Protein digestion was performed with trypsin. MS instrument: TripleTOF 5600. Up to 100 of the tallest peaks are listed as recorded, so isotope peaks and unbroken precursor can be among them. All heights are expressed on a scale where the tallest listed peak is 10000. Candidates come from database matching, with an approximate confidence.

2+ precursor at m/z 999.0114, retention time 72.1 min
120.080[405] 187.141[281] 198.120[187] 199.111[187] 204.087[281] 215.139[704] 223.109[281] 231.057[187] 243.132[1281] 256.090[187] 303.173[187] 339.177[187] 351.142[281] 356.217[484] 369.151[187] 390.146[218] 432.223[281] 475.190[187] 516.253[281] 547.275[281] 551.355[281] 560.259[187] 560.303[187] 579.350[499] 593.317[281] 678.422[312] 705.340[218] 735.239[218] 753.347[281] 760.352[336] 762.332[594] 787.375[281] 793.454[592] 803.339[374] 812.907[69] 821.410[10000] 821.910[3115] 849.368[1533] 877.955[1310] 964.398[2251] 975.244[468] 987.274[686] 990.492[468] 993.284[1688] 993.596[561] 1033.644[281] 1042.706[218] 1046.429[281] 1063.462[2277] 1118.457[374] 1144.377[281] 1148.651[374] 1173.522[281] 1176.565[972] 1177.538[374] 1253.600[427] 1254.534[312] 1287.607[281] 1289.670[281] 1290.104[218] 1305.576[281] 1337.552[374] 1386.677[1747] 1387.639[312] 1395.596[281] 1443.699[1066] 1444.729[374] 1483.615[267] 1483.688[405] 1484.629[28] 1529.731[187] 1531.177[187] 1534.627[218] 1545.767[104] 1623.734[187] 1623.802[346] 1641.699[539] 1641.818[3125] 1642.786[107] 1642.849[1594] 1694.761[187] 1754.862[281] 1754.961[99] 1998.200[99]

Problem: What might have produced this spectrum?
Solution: EIIPTGPLLVDSGGSEEQR
Match confidence: almost certain
Not ruled out: none

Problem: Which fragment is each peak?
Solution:
a2	215.139
b2	243.132
y2	303.173
b3	356.217
y3	432.223
internal-PTGPLL	579.350
b6-H2O	593.317
y7	762.332
y16-NH3++	812.907
y16++	821.410
y16++ isotope	821.910
y8	849.368
y17++	877.955
y9	964.398
p-NH3++	990.492
b10	1033.644
y10-NH3	1046.429
y10	1063.462
b11	1148.651
y11	1176.565
y13	1386.677
y14	1443.699
y16-H2O	1623.802
y16	1641.818
y17	1754.862

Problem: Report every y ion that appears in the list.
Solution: y2, y3, y7, y8, y9, y10, y11, y13, y14, y16 and y17.

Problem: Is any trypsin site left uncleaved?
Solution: Zero.

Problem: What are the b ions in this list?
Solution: b2, b3, b10 and b11.

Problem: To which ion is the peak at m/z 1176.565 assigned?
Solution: m/z 1176.565 is identified as y11, representing the last 11 residues (LVDSGGSEEQR), charge 1+.